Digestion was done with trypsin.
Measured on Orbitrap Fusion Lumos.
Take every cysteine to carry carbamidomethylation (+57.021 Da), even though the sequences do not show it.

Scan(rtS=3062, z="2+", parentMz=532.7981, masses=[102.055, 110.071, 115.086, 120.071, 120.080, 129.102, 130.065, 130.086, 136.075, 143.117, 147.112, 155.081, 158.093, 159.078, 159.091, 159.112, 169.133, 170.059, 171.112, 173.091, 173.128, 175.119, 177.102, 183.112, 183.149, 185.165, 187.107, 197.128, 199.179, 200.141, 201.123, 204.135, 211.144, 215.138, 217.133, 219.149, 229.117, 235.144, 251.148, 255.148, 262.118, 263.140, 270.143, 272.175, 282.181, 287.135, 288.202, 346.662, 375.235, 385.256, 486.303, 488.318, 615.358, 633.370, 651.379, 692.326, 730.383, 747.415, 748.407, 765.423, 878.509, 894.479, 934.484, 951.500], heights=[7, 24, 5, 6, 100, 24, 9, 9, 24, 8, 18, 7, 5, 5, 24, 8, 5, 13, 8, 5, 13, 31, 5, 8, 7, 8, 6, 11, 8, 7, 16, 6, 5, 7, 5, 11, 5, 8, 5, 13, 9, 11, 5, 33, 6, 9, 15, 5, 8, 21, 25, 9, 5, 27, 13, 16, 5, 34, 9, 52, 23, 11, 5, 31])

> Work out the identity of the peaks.
y1 (175.119) | y2 (288.202) | y3 (385.256) | y4 (486.303) | y5 (633.370) | y6 (747.415) | y7 (894.479) | y8 (951.500) | b2 (171.112) | y1-NH3 (158.093) | y4-NH3++ (235.144) | y5-H2O (615.358) | y6-NH3 (730.383) | y8-NH3 (934.484) | a2 (143.117) | F immonium (120.080)

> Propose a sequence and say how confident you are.
- LGFNFTPLR, probability 99%

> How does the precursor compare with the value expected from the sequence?
Theoretical m/z = 532.7980, thus error = +0.2 ppm.